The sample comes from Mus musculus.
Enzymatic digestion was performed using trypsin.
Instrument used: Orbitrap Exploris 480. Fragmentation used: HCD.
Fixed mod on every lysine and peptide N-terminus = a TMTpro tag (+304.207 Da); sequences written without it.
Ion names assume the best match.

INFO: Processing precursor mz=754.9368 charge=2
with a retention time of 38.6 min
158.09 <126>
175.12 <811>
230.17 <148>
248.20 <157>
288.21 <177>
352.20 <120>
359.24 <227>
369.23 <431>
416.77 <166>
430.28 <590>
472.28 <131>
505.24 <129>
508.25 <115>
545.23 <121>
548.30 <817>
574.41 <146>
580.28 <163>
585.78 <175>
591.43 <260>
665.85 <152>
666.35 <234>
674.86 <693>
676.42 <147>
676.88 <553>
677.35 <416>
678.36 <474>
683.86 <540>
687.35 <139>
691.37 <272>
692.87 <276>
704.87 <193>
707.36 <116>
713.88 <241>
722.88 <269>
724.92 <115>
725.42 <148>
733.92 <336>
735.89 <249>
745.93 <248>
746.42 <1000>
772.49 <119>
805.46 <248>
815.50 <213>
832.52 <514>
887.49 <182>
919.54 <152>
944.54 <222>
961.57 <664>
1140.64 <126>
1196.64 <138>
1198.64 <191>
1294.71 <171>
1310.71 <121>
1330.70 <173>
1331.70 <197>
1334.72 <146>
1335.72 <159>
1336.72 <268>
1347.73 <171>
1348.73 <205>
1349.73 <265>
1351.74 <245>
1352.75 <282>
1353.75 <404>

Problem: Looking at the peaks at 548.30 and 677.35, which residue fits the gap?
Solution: A gap of 129.05 fits glutamate (E), residue mass 129.04.

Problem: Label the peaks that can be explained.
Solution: y1 (175.12), y3 (369.23), y7 (832.52), y7 2+ (416.77), y8 (961.57), b3 (548.30), b4 (677.35), b6 (887.49), b8 (1140.64), y1-NH3 (158.09), y3-NH3 (352.20), y7-NH3 (815.50), y8-NH3 (944.54), y8-H2O 2+ (472.28), precursor-H2O 2+ (745.93), precursor-NH3 2+ (746.42)

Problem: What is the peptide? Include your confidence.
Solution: AGDEPLPRPPR - 99%

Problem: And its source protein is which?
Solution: SHC-transforming protein 3 (Shc3, Q61120), residues 9 to 19.

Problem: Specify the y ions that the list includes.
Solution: y1, y3, y7 and y8.